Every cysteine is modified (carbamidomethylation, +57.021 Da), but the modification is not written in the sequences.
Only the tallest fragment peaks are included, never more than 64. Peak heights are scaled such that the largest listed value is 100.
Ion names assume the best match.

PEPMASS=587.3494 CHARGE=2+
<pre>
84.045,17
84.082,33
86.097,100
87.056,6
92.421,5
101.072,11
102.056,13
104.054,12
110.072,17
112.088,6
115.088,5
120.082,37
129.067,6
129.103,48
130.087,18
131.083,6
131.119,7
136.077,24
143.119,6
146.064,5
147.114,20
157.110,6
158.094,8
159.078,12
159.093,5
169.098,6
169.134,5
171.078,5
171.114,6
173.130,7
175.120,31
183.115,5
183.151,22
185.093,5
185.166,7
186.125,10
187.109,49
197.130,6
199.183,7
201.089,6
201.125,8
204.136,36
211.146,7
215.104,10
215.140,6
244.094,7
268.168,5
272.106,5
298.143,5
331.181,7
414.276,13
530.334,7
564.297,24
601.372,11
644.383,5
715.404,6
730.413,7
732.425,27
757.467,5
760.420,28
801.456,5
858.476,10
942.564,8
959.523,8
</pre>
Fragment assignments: 86.097 is L/I immonium | 187.109 is y2-17 | 129.103 is y1-18 | 120.082 is F immonium | 204.136 is y2 | 84.082 is K-17 immonium | 760.420 is b6 | 732.425 is a6 | 564.297 is b4 | 136.077 is Y immonium | 183.151 is internal PI-28 | 147.114 is y1 | 130.087 is y1-17 | 414.276 is y4 | 186.125 is y2-18 | 331.181 is b5(2+) | 211.146 is internal PI | 197.130 is internal PV | 171.114 is internal IG | 143.119 is internal IG-28 | 112.088 is R-17 immonium | 757.467 is y7 | 169.134 is internal PV-28 | 268.168 is internal PIG
Call: RPYFPVPIGK [near certain]
Mods: none
Share of listed intensity explained: 62%
Bond coverage: 6 of 9
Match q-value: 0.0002
Precursor neutral mass: 1172.684 Da
Likely interfering peptide: DVTGAEALLER [z=2] - 175.120 is y1 | 215.104 is b2 | 530.334 is y4 | 601.372 is y5 | 730.413 is y6 | 801.456 is y7 | 858.476 is y8 | 959.523 is y9

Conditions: Species in the dataset: Rattus norvegicus and Cavia porcellus. The protease used was trypsin. Setup: Q Exactive, HCD.